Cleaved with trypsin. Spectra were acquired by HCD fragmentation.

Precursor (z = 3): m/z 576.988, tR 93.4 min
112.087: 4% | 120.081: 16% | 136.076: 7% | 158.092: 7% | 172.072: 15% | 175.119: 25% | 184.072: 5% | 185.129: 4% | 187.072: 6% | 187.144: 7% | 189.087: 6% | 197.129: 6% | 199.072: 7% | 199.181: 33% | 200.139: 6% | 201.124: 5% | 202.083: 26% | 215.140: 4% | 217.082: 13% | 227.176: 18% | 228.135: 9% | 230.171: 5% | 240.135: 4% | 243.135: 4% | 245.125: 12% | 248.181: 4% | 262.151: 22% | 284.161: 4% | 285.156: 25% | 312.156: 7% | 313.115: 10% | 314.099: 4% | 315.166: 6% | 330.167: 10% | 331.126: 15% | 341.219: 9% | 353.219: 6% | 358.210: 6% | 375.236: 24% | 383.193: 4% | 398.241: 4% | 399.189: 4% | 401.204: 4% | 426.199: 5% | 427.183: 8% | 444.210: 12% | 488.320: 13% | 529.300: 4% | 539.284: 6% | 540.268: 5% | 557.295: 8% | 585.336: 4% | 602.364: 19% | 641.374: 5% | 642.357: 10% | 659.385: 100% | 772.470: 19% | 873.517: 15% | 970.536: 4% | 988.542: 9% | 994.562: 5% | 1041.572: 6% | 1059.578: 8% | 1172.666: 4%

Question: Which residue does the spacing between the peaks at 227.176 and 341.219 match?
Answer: Subtraction gives 114.043, which matches the residue mass of asparagine (N) (114.043).

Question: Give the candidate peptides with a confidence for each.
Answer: ILNSELADTLGNLLSR
Assignment confidence: near certain

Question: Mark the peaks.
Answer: 112.09 -> imm R-NH3, 158.09 -> y1-NH3, 172.07 -> int. GN, 175.12 -> y1, 184.07 -> int. NS-H2O, 185.13 -> int. LA, 187.07 -> int. AD, 187.14 -> int. TL-CO, 189.09 -> int. SE-CO, 197.13 -> int. TL-H2O, 199.07 -> int. SE-H2O, 199.18 -> a2, 200.14 -> int. LN-CO, 201.12 -> int. LS, 202.08 -> int. NS, 215.14 -> int. TL, 217.08 -> int. SE, 227.18 -> b2, 228.14 -> int. LN, 243.14 -> int. EL, 245.13 -> y2-NH3, 262.15 -> y2, 285.16 -> int. LGN, 312.16 -> int. SEL-H2O, 313.12 -> int. NSE-H2O, 315.17 -> int. LNS, 330.17 -> int. SEL, 331.13 -> int. NSE, 341.22 -> b3, 358.21 -> y3-NH3, 375.24 -> y3, 398.24 -> int. LGNL, 401.20 -> int. SELA, 444.21 -> int. LNSE, 488.32 -> y4, 529.30 -> a5, 539.28 -> b5-H2O, 540.27 -> b5-NH3, 557.30 -> b5, 585.34 -> y5-NH3, 602.36 -> y5, 641.37 -> y6-H2O, 642.36 -> y6-NH3, 659.39 -> y6, 772.47 -> y7, 873.52 -> y8, 970.54 -> y9-H2O, 988.54 -> y9, 1041.57 -> y10-H2O, 1059.58 -> y10, 1172.67 -> y11

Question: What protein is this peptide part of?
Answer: Methionine--tRNA ligase, mitochondrial (MetRS-m, Q9VFL5), residues 364 to 379.